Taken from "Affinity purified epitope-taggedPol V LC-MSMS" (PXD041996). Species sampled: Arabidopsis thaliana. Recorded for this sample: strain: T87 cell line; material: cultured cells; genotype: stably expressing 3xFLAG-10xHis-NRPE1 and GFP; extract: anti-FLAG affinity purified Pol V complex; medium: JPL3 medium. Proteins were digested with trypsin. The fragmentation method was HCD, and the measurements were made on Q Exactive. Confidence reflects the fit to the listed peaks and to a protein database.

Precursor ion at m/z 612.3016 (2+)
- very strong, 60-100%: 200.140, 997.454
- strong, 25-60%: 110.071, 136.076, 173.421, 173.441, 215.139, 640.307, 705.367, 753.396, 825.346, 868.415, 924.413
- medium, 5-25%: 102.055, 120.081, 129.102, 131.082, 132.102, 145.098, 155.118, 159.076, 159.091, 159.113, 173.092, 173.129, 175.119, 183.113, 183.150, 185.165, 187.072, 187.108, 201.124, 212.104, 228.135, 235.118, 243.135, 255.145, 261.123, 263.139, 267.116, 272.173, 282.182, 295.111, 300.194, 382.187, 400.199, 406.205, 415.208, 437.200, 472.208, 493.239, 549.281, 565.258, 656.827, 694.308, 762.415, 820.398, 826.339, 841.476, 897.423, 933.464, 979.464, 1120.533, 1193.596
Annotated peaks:
- 175.119: y1+ +R
- 437.200: y3+ +MM
- 565.258: y4+ +Q
- 694.308: y5+ +E
- 825.346: y6+ +M
- 924.413: y7+ +V
- 187.108: b2+ +VS
- 300.194: b3+ +I
- 282.182: b3-H2O+
- 159.113: a2+
- 102.055: Imm-E
Sequences that fit:
#1 VSIVMEQMMR | 99%
Modifications: none
Molecular formula: C50H90N14O15S3
Calculated mass: 1222.5872 Da
Precursor mass error: +1.2 ppm